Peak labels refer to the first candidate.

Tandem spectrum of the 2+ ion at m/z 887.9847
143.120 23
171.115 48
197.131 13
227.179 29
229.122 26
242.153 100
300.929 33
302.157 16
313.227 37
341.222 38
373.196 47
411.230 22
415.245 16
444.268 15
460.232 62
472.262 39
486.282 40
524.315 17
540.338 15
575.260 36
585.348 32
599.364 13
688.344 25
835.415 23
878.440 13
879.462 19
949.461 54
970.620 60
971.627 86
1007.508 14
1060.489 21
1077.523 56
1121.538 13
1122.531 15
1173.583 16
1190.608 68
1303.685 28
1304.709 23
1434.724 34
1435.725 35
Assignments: 143.120 -> a2, 171.115 -> b2, 227.179 -> internal-IL, 229.122 -> internal-LD, 242.153 -> b3, 302.157 -> internal-AVM, 313.227 -> a4, 341.222 -> b4, 373.196 -> internal-AAVM, 415.245 -> internal-AVMI, 444.268 -> a5, 460.232 -> y4, 472.262 -> b5, 486.282 -> internal-MILQ, 575.260 -> y5, 585.348 -> b6, 688.344 -> y6, 835.415 -> y7, 879.462 -> parent-NH3 2+, 949.461 -> y8, 1060.489 -> y9-NH3, 1077.523 -> y9, 1173.583 -> y10-NH3, 1190.608 -> y10, 1303.685 -> y11, 1434.724 -> y12, 1435.725 -> y12 13C
Possible sequences:
1) VAAVMILQNFLDGNRN, probability 0.99
Calculated mass: 1773.9196 Da
Explained intensity: 75%
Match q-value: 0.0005
Stretches of unproven order: V1-A2, G13-N16

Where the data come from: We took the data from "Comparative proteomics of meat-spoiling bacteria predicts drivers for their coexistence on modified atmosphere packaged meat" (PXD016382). Five meat-spoiling bacteria (Brochothrix thermosphacta and four lactic acid bacteria of the genera Carnobacterium and Leuconostoc) were grown in a meat simulation medium under constant aeration with air, 100% N2, 30% CO2/70% O2 or 30% CO2/70% N2. The study asks how oxygen and carbon dioxide reshape each species' proteome, using label-free quantitative proteomics of exponential-phase cells from triplicate cultures. Experimental condition: material: bacterial cells; medium: meat simulation medium; time: exponential growth phase. Protein cleavage by trypsin. Instrument: Q Exactive HF-X; fragmentation: HCD.